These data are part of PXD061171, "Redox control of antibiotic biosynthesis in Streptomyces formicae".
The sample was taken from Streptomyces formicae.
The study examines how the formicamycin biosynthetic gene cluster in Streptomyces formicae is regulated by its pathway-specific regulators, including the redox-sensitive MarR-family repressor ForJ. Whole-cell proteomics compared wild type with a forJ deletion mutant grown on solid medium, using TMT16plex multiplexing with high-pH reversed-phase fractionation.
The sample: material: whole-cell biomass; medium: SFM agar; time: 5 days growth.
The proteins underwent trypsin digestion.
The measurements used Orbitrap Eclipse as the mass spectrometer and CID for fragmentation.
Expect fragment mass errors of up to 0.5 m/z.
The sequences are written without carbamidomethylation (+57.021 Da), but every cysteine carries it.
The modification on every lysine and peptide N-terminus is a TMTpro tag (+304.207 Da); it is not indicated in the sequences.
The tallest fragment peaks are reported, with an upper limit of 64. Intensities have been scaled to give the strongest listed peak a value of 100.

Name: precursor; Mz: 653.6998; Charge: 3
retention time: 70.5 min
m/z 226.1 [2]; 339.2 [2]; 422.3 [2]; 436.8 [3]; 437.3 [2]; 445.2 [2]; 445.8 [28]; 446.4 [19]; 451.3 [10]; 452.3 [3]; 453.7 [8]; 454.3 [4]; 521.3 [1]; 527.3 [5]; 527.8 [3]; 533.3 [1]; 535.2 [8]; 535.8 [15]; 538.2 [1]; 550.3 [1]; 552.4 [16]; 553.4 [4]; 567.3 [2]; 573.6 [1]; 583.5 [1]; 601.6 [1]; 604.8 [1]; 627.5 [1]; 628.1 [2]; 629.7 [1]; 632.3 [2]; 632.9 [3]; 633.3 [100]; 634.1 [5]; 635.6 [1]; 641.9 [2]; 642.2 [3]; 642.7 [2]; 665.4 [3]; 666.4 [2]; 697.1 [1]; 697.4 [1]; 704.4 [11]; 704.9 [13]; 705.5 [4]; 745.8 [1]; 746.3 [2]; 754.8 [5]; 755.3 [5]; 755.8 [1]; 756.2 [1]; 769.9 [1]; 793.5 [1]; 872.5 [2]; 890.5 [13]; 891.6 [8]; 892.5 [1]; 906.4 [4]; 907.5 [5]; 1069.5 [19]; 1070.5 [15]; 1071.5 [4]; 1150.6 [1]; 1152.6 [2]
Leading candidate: DFPNQYPQLTK
How sure: 99%
Lower-ranked matches: -
Molecular formula: C78[13C]14H141N17[15N]4O25
Calculated mass: 1958.0759 Da
Matched intensity: 39%
Precursor neutral mass: 1958.078 Da
Peak annotations:
m/z 226.1 [2] y1(2+); 339.2 [2] ?; 422.3 [2] ?; 436.8 [3] y5-H2O(2+); 437.3 [2] ?; 445.2 [2] ?; 445.8 [28] y5(2+); 446.4 [19] ?; 451.3 [10] y1; 452.3 [3] y1 iso1; 453.7 [8] b5(2+); 454.3 [4] ?; 521.3 [1] ?; 527.3 [5] y6(2+); 527.8 [3] ?; 533.3 [1] ?; 535.2 [8] ?; 535.8 [15] ?; 538.2 [1] ?; 550.3 [1] ?; 552.4 [16] y2; 553.4 [4] y2 iso1; 567.3 [2] ?; 573.6 [1] ?; 583.5 [1] ?; 601.6 [1] ?; 604.8 [1] ?; 627.5 [1] ?; 628.1 [2] ?; 629.7 [1] ?; 632.3 [2] ?; 632.9 [3] ?; 633.3 [100] ?; 634.1 [5] ?; 635.6 [1] ?; 641.9 [2] ?; 642.2 [3] ?; 642.7 [2] ?; 665.4 [3] y3; 666.4 [2] ?; 697.1 [1] ?; 697.4 [1] ?; 704.4 [11] b9(2+); 704.9 [13] ?; 705.5 [4] ?; 745.8 [1] ?; 746.3 [2] ?; 754.8 [5] b10(2+); 755.3 [5] ?; 755.8 [1] ?; 756.2 [1] ?; 769.9 [1] ?; 793.5 [1] ?; 872.5 [2] ?; 890.5 [13] y5; 891.6 [8] y5 iso1; 892.5 [1] ?; 906.4 [4] b5; 907.5 [5] ?; 1069.5 [19] b6; 1070.5 [15] b6 iso1; 1071.5 [4] ?; 1150.6 [1] ?; 1152.6 [2] ?